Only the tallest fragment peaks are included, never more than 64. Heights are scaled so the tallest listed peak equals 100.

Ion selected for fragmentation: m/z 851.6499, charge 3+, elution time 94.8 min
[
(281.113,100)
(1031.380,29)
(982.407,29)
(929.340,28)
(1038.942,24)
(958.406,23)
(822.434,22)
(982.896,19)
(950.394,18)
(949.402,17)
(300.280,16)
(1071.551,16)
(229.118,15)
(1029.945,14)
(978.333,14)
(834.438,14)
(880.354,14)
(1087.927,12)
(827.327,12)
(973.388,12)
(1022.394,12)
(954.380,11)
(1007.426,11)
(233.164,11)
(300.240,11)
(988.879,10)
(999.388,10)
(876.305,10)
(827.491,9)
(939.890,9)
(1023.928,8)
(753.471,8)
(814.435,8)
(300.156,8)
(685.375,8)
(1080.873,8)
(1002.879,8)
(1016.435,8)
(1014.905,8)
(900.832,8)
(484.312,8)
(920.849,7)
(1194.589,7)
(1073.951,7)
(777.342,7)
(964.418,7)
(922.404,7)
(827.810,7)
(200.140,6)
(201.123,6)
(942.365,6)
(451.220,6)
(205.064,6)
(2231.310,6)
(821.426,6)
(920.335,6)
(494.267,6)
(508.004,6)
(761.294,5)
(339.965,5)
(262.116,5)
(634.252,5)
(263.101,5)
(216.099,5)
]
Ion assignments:
mz,ion
281.113,y2
451.220,y4
229.118,b2
300.156,b3
814.435,b7
876.305,b14++
978.333,b16++
263.101,y2-H2O
964.418,b8-NH3
827.327,b14-H3PO4++
900.832,b15-H3PO4++
929.340,b16-H3PO4++
1002.879,b17-H3PO4++
1031.380,b18-H3PO4++
1087.927,b19-H3PO4++
201.123,a2
Sequence: VEAKKEES[Phospho]EES[Phospho]DDDM[Oxidation]GFGLFD
Estimated confidence: 0.99
Runners-up: nothing close
Modifications: phosphorylation on S8, phosphorylation on S11 and oxidation on M15 | Formula: C100H151N23O49P2S | Calculated monoisotopic mass: 2551.9227 Da | Error: +2.0 ppm | Intensity explained: 35% | Cleavages seen: 7 of 20 | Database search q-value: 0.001 | Protein: Large ribosomal subunit protein P1 (RPLP1, P05386) | Observed mass: 2551.928 Da

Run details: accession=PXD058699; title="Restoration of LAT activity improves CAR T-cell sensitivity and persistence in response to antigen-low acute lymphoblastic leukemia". This one is from Homo sapiens. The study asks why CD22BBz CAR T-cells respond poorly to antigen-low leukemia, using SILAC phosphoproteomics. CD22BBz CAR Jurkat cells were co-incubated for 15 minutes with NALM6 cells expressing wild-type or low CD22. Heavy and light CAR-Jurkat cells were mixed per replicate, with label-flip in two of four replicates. Experimental condition: strain: Jurkat (CD22BBz CAR clone) co-incubated with NALM6; material: cells; time: 15 min co-incubation; extract: phosphopeptides (TiO2 and Fe-NTA enrichment); fraction: high pH fraction 5. The proteins underwent trypsin digestion. Which instrument and fragmentation? Q Exactive HF-X and HCD.